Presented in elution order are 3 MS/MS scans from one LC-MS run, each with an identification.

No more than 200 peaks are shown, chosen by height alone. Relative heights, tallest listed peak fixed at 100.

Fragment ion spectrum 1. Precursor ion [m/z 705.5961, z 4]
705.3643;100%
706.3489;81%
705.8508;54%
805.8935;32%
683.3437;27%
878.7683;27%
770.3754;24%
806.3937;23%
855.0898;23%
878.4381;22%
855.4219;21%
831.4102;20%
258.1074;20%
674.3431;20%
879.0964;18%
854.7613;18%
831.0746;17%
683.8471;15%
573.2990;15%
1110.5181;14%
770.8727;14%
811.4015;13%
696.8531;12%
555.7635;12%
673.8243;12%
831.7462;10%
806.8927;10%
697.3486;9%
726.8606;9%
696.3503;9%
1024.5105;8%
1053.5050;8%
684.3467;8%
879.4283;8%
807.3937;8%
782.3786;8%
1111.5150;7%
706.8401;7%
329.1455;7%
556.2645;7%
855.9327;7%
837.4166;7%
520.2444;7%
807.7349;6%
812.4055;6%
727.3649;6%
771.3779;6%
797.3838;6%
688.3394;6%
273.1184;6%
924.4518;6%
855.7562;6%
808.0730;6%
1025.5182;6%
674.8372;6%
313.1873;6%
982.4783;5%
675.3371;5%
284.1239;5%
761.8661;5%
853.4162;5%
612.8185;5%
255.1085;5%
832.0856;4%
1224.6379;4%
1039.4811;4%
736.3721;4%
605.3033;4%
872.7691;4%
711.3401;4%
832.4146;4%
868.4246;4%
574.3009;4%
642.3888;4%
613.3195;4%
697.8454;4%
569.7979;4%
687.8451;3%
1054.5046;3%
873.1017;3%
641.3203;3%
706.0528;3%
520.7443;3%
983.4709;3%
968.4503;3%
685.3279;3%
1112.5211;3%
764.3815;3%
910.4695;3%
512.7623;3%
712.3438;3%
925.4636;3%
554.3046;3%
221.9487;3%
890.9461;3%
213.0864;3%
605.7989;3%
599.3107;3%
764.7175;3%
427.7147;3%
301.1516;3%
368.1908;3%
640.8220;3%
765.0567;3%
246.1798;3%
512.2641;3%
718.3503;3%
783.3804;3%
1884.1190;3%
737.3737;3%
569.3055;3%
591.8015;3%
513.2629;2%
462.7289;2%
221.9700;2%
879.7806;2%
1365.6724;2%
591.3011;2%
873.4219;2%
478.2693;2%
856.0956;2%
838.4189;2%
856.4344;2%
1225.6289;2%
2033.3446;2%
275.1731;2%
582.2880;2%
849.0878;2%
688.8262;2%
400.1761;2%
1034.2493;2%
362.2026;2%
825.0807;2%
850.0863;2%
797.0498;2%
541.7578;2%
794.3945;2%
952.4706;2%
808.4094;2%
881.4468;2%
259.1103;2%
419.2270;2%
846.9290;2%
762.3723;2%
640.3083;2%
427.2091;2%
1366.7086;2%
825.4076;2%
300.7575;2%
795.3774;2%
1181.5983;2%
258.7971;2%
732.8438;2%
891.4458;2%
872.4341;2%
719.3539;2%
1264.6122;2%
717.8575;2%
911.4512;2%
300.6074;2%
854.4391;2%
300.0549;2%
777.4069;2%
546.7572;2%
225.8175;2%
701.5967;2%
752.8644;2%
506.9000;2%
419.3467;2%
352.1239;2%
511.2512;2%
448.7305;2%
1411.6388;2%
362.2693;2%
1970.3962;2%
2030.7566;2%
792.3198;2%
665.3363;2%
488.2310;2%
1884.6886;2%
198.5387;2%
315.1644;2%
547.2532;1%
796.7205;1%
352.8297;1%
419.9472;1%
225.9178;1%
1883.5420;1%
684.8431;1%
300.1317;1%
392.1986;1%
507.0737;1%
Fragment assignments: y2 = 246.1798, y5 = 554.3046, y6 = 683.3437, y7 = 811.4015, y8 = 868.4246, y9 = 982.4783, y10 = 1053.5050, y11 = 1181.5983, y11++ = 591.3011, y13 = 1365.6724, y14++ = 726.8606, y15++ = 770.3754, y16++ = 805.8935, y18++ = 890.9461, y23+++ = 764.3815, y25+++ = 831.0746, y26+++ = 854.7613, y26++++ = 641.3203, y27+++ = 878.4381, b3 = 258.1074, b4 = 329.1455, b5 = 400.1761, b7 = 685.3279, b8 = 782.3786, b10 = 968.4503, b11 = 1039.4811, b11++ = 520.2444, b12 = 1110.5181, b12++ = 555.7635, b13++ = 605.3033, b14++ = 640.8220, y6-H2O = 665.3363, y11-H2O++ = 582.2880, y13-H2O++ = 674.3431, y14-H2O++ = 717.8575, y14-NH3++ = 718.3503, y15-NH3++ = 761.8661, y16-NH3++ = 797.3838, y17-NH3++ = 846.9290, b12-H2O++ = 546.7572, a4 = 301.1516, int. PGE = 284.1239, int. NGQ = 300.1317, int. PSK = 313.1873, b3 isotope = 259.1103, b11++ isotope = 520.7443, b12++ isotope = 556.2645, y11++ isotope = 591.8015, y6 isotope = 684.3467, y14++ isotope = 727.3649, y15-NH3++ isotope = 762.3723, y23+++ isotope = 764.7175, y23+++ 2nd isotope = 765.0567, y15++ isotope = 770.8727, y15++ 2nd isotope = 771.3779, b8 isotope = 783.3804, y16++ isotope = 806.3937, y16++ 2nd isotope = 806.8927, y16++ 3rd isotope = 807.3937, y7 isotope = 812.4055, y25+++ isotope = 831.4102, y25+++ 2nd isotope = 831.7462, y25+++ 3rd isotope = 832.0856, y26+++ isotope = 855.0898, y26+++ 2nd isotope = 855.4219, y26+++ 3rd isotope = 855.7562, y27+++ isotope = 878.7683, y27+++ 2nd isotope = 879.0964, y27+++ 3rd isotope = 879.4283, y18++ isotope = 891.4458, y10 isotope = 1054.5046, b12 isotope = 1111.5150, b12 2nd isotope = 1112.5211
Candidate: GEAAAERPGEAAVASSPSKANGQENGHVK
Certainty: confident, 99%
Share of listed intensity explained: 50%; Protein's organism: Homo sapiens
Further peaks fit a co-eluting peptide: GQSINVHTPNSQK (2+), giving b3 = 273.1184, y2 = 275.1731, y3 = 362.2026, y5 = 573.2990, b6 = 599.3107, b7 = 736.3721, b8 = 837.4166, y8 = 910.4695, y9 = 1024.5105, y11 = 1224.6379

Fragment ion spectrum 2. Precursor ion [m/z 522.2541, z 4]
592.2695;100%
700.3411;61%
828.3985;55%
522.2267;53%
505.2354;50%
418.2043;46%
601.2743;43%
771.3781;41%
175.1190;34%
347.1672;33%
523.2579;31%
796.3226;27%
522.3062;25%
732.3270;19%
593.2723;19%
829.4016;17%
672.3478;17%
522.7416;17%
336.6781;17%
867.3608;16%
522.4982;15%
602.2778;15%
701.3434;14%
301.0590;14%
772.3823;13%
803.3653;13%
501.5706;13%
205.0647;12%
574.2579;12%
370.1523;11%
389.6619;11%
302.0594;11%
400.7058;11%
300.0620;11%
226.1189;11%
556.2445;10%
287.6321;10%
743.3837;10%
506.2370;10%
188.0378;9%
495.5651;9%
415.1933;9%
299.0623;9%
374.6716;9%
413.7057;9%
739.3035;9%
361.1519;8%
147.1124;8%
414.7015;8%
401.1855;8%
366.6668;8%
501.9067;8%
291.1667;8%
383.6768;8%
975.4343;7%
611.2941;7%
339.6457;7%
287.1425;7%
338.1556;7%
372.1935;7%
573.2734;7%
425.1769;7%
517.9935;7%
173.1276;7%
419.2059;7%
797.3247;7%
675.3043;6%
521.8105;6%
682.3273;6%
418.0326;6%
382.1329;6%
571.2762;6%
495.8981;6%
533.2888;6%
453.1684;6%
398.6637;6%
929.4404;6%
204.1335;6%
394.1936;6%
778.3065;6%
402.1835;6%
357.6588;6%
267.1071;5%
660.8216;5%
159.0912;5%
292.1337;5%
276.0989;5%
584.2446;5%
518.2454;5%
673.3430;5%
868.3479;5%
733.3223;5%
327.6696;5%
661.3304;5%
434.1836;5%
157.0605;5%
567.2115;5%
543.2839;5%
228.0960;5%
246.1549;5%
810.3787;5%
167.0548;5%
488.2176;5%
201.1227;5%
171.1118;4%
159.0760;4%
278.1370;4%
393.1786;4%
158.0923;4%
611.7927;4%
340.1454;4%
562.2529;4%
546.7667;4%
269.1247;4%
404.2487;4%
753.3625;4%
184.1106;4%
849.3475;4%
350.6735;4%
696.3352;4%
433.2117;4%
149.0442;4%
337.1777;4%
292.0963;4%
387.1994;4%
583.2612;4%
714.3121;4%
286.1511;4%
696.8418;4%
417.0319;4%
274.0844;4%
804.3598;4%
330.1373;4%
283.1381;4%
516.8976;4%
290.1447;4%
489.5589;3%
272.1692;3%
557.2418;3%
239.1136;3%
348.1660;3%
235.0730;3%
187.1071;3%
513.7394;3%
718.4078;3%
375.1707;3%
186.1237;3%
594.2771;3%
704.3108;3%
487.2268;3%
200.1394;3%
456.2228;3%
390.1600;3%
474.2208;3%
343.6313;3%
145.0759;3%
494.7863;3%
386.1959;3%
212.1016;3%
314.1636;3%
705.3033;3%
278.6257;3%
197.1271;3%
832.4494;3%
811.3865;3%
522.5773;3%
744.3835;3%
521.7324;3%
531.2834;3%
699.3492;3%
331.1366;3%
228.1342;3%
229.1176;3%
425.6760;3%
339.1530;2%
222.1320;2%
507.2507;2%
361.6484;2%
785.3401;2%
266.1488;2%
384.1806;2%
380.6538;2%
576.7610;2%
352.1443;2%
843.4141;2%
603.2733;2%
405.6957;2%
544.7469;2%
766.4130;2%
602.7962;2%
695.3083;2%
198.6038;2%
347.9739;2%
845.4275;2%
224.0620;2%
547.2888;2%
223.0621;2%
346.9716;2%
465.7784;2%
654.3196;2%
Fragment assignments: y1 = 147.1124, y2 = 204.1335, y3 = 291.1667, y4 = 404.2487, y5 = 533.2888, y7 = 718.4078, y8 = 832.4494, y10++ = 546.7667, y11++ = 611.2941, y12++ = 660.8216, y13++ = 696.3352, b2 = 267.1071, b3 = 382.1329, b4 = 453.1684, b5 = 567.2115, b6 = 695.3083, b7++ = 383.6768, b8++ = 433.2117, b10++ = 562.2529, y2-H2O = 186.1237, y2-NH3 = 187.1071, b6-H2O++ = 339.1530, b6-NH3++ = 339.6457, b7-H2O++ = 374.6716, a2 = 239.1136, a4 = 425.1769, precursor-NH3++++ = 517.9935, b6-NH3++ isotope = 340.1454, b7-H2O++ isotope = 375.1707, b7++ isotope = 384.1806, precursor-NH3++++ isotope = 518.2454, y11++ isotope = 611.7927, y13++ isotope = 696.8418
Candidate: HEDANKAVEEMNGKEISGK
Certainty: fairly confident, 90%
Share of listed intensity explained: 10%; Protein's organism: Homo sapiens

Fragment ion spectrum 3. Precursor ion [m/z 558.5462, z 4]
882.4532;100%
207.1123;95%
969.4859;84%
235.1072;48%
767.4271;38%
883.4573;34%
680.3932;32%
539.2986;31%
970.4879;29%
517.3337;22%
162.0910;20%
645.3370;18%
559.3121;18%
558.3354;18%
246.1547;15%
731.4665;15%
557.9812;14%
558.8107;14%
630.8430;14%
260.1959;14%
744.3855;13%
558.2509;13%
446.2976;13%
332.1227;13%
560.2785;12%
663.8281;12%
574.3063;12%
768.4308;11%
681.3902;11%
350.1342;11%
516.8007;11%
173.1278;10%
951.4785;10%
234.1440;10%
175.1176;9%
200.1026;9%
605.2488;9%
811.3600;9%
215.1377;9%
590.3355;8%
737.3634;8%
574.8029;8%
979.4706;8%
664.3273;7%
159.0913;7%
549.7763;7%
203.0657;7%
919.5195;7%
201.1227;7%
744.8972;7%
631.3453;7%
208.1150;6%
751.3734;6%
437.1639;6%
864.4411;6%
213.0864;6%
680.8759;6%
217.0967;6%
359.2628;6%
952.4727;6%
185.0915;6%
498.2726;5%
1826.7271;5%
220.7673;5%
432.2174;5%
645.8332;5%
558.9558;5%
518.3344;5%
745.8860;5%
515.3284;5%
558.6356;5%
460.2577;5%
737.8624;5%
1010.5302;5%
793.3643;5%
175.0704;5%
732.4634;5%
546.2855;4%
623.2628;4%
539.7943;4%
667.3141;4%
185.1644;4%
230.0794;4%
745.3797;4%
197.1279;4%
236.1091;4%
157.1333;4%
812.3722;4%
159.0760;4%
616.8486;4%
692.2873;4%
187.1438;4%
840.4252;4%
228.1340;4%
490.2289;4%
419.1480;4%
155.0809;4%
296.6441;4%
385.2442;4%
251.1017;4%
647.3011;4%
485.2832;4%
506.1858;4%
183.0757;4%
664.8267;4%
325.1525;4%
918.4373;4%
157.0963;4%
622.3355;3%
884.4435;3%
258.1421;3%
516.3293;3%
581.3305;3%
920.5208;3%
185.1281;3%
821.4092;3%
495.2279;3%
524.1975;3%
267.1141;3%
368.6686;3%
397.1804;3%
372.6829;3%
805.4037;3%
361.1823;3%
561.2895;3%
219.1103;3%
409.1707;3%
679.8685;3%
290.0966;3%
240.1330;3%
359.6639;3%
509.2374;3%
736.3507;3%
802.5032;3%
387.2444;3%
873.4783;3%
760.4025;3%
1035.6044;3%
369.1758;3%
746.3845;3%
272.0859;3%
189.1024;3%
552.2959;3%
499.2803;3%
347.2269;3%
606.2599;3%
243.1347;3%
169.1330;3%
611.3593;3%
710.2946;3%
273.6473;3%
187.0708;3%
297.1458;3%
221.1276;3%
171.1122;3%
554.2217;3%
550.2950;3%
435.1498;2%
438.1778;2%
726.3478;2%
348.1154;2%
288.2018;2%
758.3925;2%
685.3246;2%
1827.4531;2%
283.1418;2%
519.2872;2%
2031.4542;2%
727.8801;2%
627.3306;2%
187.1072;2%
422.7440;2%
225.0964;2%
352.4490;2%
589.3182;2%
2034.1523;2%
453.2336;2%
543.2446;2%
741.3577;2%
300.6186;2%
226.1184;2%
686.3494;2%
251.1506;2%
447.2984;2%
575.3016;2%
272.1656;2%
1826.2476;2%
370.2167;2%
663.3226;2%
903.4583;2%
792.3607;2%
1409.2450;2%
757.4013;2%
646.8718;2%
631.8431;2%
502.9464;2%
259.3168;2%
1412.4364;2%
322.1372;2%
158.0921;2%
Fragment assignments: y1 = 175.1176, y2 = 246.1547, y3 = 361.1823, y4 = 432.2174, y5 = 560.2785, y6 = 647.3011, y7++ = 372.6829, b3 = 370.2167, b4 = 498.2726, b5 = 611.3593, b7 = 840.4252, b9 = 1010.5302, b10++ = 574.3063, b11++ = 630.8430, b19+++ = 686.3494, y1-NH3 = 158.0921, y5-NH3 = 543.2446, y7-H2O = 726.3478, y14-NH3++ = 745.3797, b11-NH3++ = 622.3355, precursor+++ = 744.3855, b4 isotope = 499.2803, b10++ isotope = 574.8029, b10++ 2nd isotope = 575.3016, b11++ isotope = 631.3453, b11++ 2nd isotope = 631.8431, y14-NH3++ isotope = 745.8860, y14-NH3++ 2nd isotope = 746.3845
Candidate: RNVQLNDVAHLVQPSQADAR
Certainty: fairly confident, 90%
Share of listed intensity explained: 11%; Protein's organism: Homo sapiens
Further peaks fit a co-eluting peptide: FSDSYASVIK (2+), giving b2 = 235.1072, y2 = 260.1959, b3 = 350.1342, y3 = 359.2628, b4 = 437.1639, y4 = 446.2976, y5 = 517.3337, y6 = 680.3932, y7 = 767.4271, y8 = 882.4532, y9 = 969.4859

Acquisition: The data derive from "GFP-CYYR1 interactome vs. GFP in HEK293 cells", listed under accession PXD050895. The sample derives from Homo sapiens. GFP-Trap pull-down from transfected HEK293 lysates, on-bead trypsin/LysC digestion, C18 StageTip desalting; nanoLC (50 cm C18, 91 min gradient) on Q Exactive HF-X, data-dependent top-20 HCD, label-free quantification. Conditions of this sample: strain: HEK293; material: cell lysate; extract: GFP-Trap affinity pull-down. The peptides come from proteins digested with trypsin. Note that the data were acquired on Q Exactive HF-X with HCD fragmentation.